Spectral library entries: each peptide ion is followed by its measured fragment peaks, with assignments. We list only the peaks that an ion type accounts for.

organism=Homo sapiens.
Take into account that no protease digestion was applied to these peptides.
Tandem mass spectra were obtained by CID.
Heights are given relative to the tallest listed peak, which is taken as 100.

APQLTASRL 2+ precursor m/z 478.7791
169.097:11 "b2"
226.118:17 "internal-PQ"
274.163:5 "y5++"
288.202:7 "y2"
297.156:7 "b3"
339.203:6 "internal-PQL"
375.234:32 "y3"
382.244:12 "a4"
385.729:66 "y7-H2O++"
394.735:16 "y7++"
404.226:21 "b8-H2O++"
404.722:6 "b8-NH3++"
410.240:38 "b4"
413.232:76 "b8++"
434.256:8 "y8-H2O++"
440.251:8 "internal-PQLT"
443.261:91 "y8++"
446.272:41 "y4"
493.276:10 "b5-H2O"
511.287:13 "b5"
547.320:100 "y5"
564.315:7 "b6-H2O"
582.327:10 "b6"
642.395:6 "y6-H2O"
660.404:60 "y6"
771.441:6 "y7-NH3"
788.462:44 "y7"
825.450:13 "b8"
Estimated probability: 0.99

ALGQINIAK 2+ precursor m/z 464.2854
147.113:2 "y1"
157.134:13 "a2"
185.128:16 "b2"
218.149:4 "y2"
242.149:2 "b3"
331.234:2 "y3"
370.209:7 "b4"
372.224:5 "y7++"
428.765:7 "y8++"
445.277:14 "y4"
483.292:6 "b5"
558.361:15 "y5"
580.308:4 "b6-NH3"
686.421:4 "y6"
693.393:8 "b7-NH3"
710.419:4 "b7"
726.416:3 "y7-NH3"
743.442:100 "y7"
781.458:5 "b8"
Estimated probability: 0.99

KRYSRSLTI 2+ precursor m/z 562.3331
233.149:10 "y2"
268.177:18 "b2-NH3"
285.203:15 "b2"
346.204:22 "b5++"
380.713:14 "b6-H2O++"
381.209:7 "b6-NH3++"
389.719:6 "b6++"
437.749:17 "b7-NH3++"
446.261:16 "b7++"
487.781:34 "b8-H2O++"
488.275:32 "b8-NH3++"
496.785:56 "b8++"
674.376:9 "b5-NH3"
676.403:19 "y6"
821.454:9 "y7-H2O"
839.463:100 "y7"
874.491:23 "b7-NH3"
978.541:9 "y8-NH3"
Estimated probability: 0.99

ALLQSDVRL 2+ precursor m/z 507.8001
157.134:17 "a2"
185.129:19 "b2"
288.203:25 "y2"
298.213:25 "b3"
387.272:48 "y3"
406.735:24 "y7-H2O++"
415.741:97 "y7++"
426.270:17 "b4"
433.248:9 "b8-H2O++"
433.744:11 "b8-NH3++"
442.254:70 "b8++"
463.765:15 "y8-NH3++"
472.281:7 "y8++"
498.797:12 "prec-H2O++"
499.293:18 "prec-NH3++"
502.299:12 "y4"
589.332:100 "y5"
628.330:17 "b6"
699.385:16 "y6-H2O"
710.368:15 "b7-NH3"
717.391:90 "y6"
727.401:15 "b7"
830.475:48 "y7"
Estimated probability: 0.99

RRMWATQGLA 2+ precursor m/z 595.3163
296.182:8 "b2-NH3"
299.172:6 "internal-QGL"
313.210:9 "b2"
370.211:8 "y4-H2O"
392.704:8 "b6-H2O++"
400.218:6 "internal-TQGL"
401.710:9 "b6++"
427.223:10 "b3-NH3"
444.254:7 "b3"
457.228:15 "b7-NH3++"
465.740:27 "b7++"
485.738:89 "b8-NH3++"
494.251:95 "b8++"
541.788:6 "b9-H2O++"
542.280:32 "b9-NH3++"
550.793:100 "b9++"
613.304:20 "b4-NH3"
630.328:7 "b4"
684.341:48 "b5-NH3"
701.369:7 "b5"
785.383:27 "b6-NH3"
913.448:39 "b7-NH3"
970.469:89 "b8-NH3"
987.496:9 "b8"
1033.524:11 "y9"
Estimated probability: 0.99